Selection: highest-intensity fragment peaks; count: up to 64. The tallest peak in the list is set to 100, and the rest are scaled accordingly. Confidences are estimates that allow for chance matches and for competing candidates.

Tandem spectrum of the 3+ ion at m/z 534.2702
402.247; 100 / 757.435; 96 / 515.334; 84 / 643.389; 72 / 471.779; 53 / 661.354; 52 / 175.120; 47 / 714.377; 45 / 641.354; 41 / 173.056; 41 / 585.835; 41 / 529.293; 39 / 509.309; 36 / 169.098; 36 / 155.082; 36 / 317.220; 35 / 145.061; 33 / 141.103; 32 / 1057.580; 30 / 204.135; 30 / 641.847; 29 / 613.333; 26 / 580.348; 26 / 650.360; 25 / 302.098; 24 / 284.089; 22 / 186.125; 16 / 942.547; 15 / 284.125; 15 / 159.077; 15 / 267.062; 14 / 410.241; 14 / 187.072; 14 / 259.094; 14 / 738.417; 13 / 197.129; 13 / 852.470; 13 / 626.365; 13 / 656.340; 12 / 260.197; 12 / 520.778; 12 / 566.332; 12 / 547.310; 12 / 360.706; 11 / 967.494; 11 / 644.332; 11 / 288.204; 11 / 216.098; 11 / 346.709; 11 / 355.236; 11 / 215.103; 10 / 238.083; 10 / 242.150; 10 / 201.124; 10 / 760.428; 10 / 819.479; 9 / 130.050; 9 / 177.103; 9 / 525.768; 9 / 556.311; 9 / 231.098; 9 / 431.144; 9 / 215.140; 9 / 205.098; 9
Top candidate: DGEEIDK[Carbamidomethyl]NQINIR - fairly confident, 90%
Chemical formula: C65H109N21O26
Calculated monoisotopic mass: 1599.7853 Da
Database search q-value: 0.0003
Protein: Myosin-binding protein C, slow-type (Mybpc1, A0A571BEN1)
Protein positions: 845-857
Precursor neutral mass: 1599.789 Da
Fragment annotation:
145.061: a2
159.077: int GE-28
173.056: b2
175.120: y1
187.072: int GE
231.098: int EE-28
242.150: int QI
259.094: int EE
284.089: b3-18
288.204: y2
302.098: b3
402.247: y3
431.144: b4
471.779: y7^2
515.334: y4
520.778: y8-17^2
529.293: y8^2
585.835: y9^2
626.365: y5-17
641.354: y10-18^2
641.847: y10-17^2
643.389: y5
650.360: y10^2
757.435: y6
942.547: y7
1057.580: y8

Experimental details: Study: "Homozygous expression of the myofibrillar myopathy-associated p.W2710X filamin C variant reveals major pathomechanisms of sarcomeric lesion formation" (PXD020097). Source species: Mus musculus. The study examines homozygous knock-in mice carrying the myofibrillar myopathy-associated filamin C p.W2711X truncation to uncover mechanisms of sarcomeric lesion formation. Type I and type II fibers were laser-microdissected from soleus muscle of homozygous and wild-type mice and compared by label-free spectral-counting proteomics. Sample details: material: soleus muscle fiber sarcoplasm, laser-microdissected; extract: tryptic digest. Enzyme: trypsin. The instrument used was Q Exactive.